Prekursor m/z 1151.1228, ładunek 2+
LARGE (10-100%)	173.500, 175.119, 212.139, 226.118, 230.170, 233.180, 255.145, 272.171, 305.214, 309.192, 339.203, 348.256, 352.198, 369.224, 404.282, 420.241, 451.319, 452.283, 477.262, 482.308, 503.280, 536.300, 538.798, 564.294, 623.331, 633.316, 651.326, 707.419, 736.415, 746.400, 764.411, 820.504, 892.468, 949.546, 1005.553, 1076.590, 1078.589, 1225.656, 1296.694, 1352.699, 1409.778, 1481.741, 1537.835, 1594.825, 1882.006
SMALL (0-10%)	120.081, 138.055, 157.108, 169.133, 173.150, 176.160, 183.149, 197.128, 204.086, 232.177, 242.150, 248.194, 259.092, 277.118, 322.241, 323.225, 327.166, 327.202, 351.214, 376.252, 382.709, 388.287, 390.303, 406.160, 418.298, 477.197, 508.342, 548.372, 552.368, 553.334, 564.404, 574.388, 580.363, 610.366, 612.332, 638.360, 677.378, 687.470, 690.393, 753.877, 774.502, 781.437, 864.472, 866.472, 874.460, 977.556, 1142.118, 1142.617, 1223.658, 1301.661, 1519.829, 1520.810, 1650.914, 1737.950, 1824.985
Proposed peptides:
1. [TMTpro]-DGSSIQIAFEEIPQLPPR (99%)
Formula: C97[13C]7H166N24[15N]2O32
Theoretical neutral mass: 2300.2337 Da
Explained intensity: 76%
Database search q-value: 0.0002
Measured neutral mass: 2300.231 Da
Annotated peaks:
mz,ion
892.468,b6
707.419,y6
369.224,y3
420.241,b1
651.326,b4
352.198,y3-NH3
1296.694,y11
820.504,y7
764.411,b5
1005.553,b7
175.119,y1
564.294,b3
305.214,tag ion
736.415,a5
226.118,int(PQ)
949.546,y8
1882.006,y17
1076.590,b8
1409.778,y12
1537.835,y13
1225.656,y10
255.145,y2-NH3
1078.589,y9
633.316,b4-H2O
339.203,int(IPQ)
477.262,b2
623.331,a4
1481.741,b11
536.300,a3
482.308,y4
272.171,y2
452.283,int(IPQL)
1352.699,b10
746.400,b5-H2O
1594.825,b12
690.393,y6-NH3
1650.914,y14
351.214,y3-H2O
1142.617,precursor-NH3^2
1737.950,y15
864.472,a6
120.081,imm F
277.118,int(FE)
406.160,int(FEE)
1223.658,b9
259.092,int(EE)
610.366,y5
1824.985,y16
477.197,int(AFEE)
1520.810,y13-NH3
157.108,y1-H2O
242.150,int(IQ)
977.556,a7
1142.118,precursor-H2O^2
1519.829,y13-H2O
874.460,b6-H2O

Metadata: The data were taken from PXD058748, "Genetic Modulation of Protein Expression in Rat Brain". The material is from Rattus norvegicus. Sample conditions: material: whole brain. Protein cleavage by trypsin. Acquisition details: instrument Orbitrap Fusion, fragmentation HCD.